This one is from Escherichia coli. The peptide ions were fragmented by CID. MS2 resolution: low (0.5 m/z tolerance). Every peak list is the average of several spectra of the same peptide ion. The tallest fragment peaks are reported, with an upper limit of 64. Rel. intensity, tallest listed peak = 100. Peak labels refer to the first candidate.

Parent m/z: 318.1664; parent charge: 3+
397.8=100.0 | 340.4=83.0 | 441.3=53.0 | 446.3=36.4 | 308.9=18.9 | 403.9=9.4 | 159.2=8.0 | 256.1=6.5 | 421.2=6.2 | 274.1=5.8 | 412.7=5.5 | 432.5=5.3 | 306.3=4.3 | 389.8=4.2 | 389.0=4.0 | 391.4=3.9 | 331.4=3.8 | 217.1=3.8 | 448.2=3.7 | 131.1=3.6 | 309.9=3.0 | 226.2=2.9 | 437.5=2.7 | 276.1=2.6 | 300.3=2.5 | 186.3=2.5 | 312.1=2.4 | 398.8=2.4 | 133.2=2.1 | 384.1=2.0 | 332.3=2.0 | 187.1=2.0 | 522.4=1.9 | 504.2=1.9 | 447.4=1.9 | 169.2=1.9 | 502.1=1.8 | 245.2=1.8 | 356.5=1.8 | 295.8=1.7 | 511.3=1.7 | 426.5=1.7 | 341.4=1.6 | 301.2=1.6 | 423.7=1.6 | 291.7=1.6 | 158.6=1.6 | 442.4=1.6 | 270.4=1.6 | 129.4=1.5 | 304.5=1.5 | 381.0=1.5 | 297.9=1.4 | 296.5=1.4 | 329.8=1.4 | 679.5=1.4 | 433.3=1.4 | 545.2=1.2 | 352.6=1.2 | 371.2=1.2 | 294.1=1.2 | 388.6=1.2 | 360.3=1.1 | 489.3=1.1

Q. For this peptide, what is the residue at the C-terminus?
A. K = lysine.

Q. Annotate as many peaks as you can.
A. 397.8 -> y(7) 2+; 340.4 -> y(6) 2+; 441.3 -> y(8) 2+; 403.9 -> b(8) 2+; 159.2 -> b(2); 274.1 -> b(3); 131.1 -> a(2); 186.3 -> b(4) 2+

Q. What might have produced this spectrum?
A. ASDPANHLK
Confidence: high

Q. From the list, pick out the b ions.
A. b2, b3, b4 and b8.

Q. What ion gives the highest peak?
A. Assignment for m/z 397.8: y(7) 2+, i.e. the last 7 residues (DPANHLK), charge 2+.